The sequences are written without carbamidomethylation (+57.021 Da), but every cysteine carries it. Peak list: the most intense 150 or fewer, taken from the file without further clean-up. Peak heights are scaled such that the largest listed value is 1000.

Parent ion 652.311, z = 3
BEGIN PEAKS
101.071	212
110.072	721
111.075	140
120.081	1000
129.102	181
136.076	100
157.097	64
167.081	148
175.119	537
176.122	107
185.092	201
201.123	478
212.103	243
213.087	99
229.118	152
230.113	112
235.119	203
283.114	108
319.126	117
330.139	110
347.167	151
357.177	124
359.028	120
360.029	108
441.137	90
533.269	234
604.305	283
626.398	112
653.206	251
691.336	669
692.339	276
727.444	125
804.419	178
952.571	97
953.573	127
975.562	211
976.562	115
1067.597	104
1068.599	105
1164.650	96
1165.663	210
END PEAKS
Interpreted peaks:
101.071  immonium Q
120.081  immonium F
129.102  internal VG-CO
157.097  internal VG
167.081  internal SP-H2O
175.119  y1
176.122  y1 isotope
185.092  internal SP
201.123  a2
212.103  internal TQ-H2O
229.118  b2
230.113  internal TQ
330.139  y3-NH3
347.167  y3
357.177  b3
533.269  y5
604.305  y6
691.336  y7
692.339  y7 isotope
804.419  y8
Leading candidate: DIQM[Oxidation]TQSPSFLSASVGDR, weak, 60% or DIQMTQSP[Oxidation]SFLSASVGDR, very weak, 30%
Localization is not certain.
Precursor neutral mass: 1953.911 Da

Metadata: In terms of species, the sample is from Rattus norvegicus. Sample details: method: nanoLC-MS/MS, data-dependent acquisition, label-free. Protein cleavage by trypsin.